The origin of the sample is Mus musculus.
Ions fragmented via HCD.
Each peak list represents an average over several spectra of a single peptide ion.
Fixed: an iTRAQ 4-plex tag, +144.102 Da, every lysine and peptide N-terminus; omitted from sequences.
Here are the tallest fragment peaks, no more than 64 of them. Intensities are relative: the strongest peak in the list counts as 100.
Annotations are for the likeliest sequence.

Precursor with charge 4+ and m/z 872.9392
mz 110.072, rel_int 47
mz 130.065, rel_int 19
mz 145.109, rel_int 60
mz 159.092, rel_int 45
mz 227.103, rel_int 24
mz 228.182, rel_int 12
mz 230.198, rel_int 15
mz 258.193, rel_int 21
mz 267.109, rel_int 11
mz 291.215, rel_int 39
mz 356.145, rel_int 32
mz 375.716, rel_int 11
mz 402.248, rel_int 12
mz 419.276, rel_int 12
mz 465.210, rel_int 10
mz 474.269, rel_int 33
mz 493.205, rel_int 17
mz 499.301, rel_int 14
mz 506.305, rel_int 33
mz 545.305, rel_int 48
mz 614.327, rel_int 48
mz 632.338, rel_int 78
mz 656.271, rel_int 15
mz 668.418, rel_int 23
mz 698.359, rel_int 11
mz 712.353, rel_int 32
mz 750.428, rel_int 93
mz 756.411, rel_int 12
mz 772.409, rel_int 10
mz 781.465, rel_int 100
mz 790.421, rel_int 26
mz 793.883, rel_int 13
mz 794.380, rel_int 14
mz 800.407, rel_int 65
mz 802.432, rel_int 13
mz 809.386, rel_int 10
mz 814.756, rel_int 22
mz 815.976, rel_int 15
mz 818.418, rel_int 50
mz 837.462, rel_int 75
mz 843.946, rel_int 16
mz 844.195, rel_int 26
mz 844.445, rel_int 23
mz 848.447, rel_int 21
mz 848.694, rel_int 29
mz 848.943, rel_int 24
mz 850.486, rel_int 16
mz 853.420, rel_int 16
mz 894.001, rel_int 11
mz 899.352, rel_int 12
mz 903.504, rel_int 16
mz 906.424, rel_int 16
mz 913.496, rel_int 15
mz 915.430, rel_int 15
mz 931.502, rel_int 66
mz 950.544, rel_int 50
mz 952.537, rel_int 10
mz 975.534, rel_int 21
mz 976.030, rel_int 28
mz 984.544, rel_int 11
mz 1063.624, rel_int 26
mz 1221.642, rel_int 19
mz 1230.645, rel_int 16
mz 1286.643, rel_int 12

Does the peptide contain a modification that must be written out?
Yes; phosphorylation on S15.

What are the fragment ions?
y1 +K: 291.215
y2 +Q: 419.276
y3 +S: 506.305
y5 +PF: 750.428
y5++: 375.716
y6 +S: 837.462
y7 +L: 950.544
y8 +I: 1063.624
y9++ +K: 668.418
y11++ +PE: 781.465
y19+++: 853.420
b1 +I: 258.193
b3 +SE: 474.269
b4 +A: 545.305
b5 +S: 632.338
b6 +W: 818.418
b7 +L: 931.502
b10 +PEE: 1286.643
b11++ +H: 712.353
b12++ +Y: 793.883
y2-NH3: 402.248
y12-H3PO4++: 815.976
y15-H3PO4++: 984.544
y19-H3PO4++: 1230.645
b5-H2O: 614.327
b6-H2O: 800.407
b7-H2O: 913.496
b15-H3PO4++: 915.430
a1: 230.198
a6: 790.421
a7: 903.504
parent-H3PO4++++: 848.447
internal-PE: 227.103
internal-EH: 267.109
internal-PEE: 356.145
internal-PEEH: 493.205
internal-PEK: 499.301
internal-PEEHY: 656.271
immonium H: 110.072
immonium W: 159.092
tag ion: 145.109
b12++ isotope: 794.380
parent-H3PO4++++ isotope: 848.694
parent-H3PO4++++ 2nd isotope: 848.943

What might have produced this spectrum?
#1 ISEASWLPEEHYSSS[+79.9663]PEKILSPFSQK, 0.90